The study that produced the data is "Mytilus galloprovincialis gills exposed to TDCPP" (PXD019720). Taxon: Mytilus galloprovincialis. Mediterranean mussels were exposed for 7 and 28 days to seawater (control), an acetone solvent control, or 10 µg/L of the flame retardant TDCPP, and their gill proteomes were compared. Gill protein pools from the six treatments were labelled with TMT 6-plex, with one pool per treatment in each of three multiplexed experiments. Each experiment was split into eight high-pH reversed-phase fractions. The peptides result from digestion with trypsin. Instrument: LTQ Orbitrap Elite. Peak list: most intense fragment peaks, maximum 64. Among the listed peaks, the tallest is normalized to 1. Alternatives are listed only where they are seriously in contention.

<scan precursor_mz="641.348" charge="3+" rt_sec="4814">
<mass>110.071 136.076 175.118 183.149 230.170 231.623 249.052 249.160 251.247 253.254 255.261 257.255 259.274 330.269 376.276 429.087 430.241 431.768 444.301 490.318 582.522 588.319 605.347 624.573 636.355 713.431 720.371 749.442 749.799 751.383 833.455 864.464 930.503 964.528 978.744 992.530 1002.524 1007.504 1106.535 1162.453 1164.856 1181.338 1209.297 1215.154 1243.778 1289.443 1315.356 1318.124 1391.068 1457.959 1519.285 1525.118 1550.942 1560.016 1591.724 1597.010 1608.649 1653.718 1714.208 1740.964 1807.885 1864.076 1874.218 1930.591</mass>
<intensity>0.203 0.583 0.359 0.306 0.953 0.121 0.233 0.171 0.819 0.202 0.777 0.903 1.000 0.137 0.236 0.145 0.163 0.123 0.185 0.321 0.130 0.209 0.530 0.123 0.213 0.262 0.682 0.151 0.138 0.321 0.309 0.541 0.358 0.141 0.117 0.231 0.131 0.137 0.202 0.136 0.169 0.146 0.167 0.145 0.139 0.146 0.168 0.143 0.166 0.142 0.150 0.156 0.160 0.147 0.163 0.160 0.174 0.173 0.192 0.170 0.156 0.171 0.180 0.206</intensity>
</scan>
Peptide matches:
1) LYK[TMT6plex]DDQPLDDNK[TMT6plex] | 99%
Molecular formula: C79[13C]8H138N18[15N]2O28
Explained intensity: 35%
Cleavages seen: 8 of 11
From protein: Elongin-B (MGAL_10B029034, A0A8B6FP56)
Fragment matches: 230.170: tag ion; 720.371: y4; 136.076: imm. Y; 864.464: b5; 605.347: y3; 930.503: y6; 751.383: internal-YK[TMT6plex]DD; 490.318: y2; 833.455: y5; 376.276: y1; 992.530: b6; 636.355: internal-YK[TMT6plex]D; 588.319: y3-NH3; 249.160: a2; 749.442: b4; 964.528: a6